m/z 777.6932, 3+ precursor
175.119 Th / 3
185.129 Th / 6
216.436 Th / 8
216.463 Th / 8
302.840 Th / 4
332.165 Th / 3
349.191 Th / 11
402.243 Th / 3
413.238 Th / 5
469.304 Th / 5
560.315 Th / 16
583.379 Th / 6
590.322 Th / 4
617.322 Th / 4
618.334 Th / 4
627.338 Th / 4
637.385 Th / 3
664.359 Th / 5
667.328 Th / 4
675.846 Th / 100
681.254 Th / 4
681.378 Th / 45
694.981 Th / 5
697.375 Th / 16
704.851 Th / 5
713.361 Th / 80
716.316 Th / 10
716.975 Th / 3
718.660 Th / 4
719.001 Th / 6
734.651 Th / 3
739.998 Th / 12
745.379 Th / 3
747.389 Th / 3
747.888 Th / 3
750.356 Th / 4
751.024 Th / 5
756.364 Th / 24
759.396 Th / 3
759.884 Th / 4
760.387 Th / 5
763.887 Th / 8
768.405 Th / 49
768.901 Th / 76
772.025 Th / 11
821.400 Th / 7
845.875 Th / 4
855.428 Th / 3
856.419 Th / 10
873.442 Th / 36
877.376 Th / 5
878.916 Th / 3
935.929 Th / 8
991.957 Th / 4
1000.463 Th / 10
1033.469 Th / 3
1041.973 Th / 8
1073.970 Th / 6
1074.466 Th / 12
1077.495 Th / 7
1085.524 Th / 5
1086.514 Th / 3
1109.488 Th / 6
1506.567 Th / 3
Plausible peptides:
#1 IAM[Oxidation]ENDDGRTEEEKHSAVQR | high, 99%
PTMs: oxidation on M3; Precursor mass error: +0.9 ppm; Bonds covered: 12 of 19; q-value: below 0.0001; From protein: Ataxin-2-like protein (Atxn2l, Q7TQH0); Taxon: Mus musculus; Stretches of unproven order: G8-E13, S16-A17, V18-Q19
Peaks accounted for: 175.119 (y1), 185.129 (b2), 332.165 (b3), 349.191 (y6^2), 402.243 (y3), 413.238 (y7^2), 560.315 (y5), 697.375 (y6), 716.316 (y18^3), 739.998 (y19^3), 756.364 (precursor-CH4SO^3), 763.887 (y13^2), 772.025 (precursor-NH3^3), 821.400 (y14^2), 877.376 (b15-H2O^2), 878.916 (y15^2), 935.929 (y16^2), 1000.463 (y17^2), 1041.973 (y18-CH4SO^2), 1073.970 (y18^2), 1074.466 (y18^2 isotope), 1077.495 (y19-CH4SO^2), 1109.488 (y19^2)

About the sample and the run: Taxon: Mus musculus. Recorded for this sample: strain: NRAS-mutated mouse melanoma cells; material: cultured melanoma cells; medium: HAM F-12 with 10% fetal bovine serum; extract: anti-ARAF immunoprecipitation, on-bead tryptic digest. Digest: trypsin. MS instrument: Q Exactive HF-X | fragmentation: HCD.